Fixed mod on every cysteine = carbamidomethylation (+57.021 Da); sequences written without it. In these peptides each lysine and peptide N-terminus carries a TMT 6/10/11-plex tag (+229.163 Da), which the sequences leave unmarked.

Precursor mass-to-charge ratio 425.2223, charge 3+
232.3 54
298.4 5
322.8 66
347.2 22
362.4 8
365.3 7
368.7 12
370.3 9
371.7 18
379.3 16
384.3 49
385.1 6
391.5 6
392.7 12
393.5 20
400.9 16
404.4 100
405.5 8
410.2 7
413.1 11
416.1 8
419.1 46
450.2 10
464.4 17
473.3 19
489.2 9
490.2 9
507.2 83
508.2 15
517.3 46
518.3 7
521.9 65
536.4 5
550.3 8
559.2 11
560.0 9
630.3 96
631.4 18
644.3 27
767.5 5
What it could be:
  TSVLHCN[Deamidated]GR (0.99)
Precursor error: +0.2 ppm; Cleavages seen: 6 of 8; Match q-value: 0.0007; Source protein: Uncharacterized protein (PAPYR_10654, A0ABQ8U5H4); Organism: Paratrimastix pyriformis; Neutral mass: 1272.645 Da
Assigned peaks:
* 630.3 = b4
* 507.2 = y4
* 322.8 = y5^2
* 521.9 = b7^2
* 232.3 = y2
* 384.3 = b5^2
* 517.3 = b3
* 644.3 = y5
* 347.2 = y3
* 631.4 = b4 isotope
* 464.4 = b6^2
* 379.3 = y6^2
* 508.2 = y4 isotope
* 489.2 = a3
* 550.3 = b8^2
* 518.3 = b3 isotope
* 767.5 = b5

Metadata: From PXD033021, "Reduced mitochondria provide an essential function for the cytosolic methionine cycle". The sample derives from Paratrimastix pyriformis. Experimental condition: material: cells; tmt channels: differential centrifugation subcellular fractions (LOPIT). Digestion was done with trypsin. Instrument used: Orbitrap Fusion. Fragmentation used: CID. Fragments were measured at unit resolution, so match them within 0.5 m/z.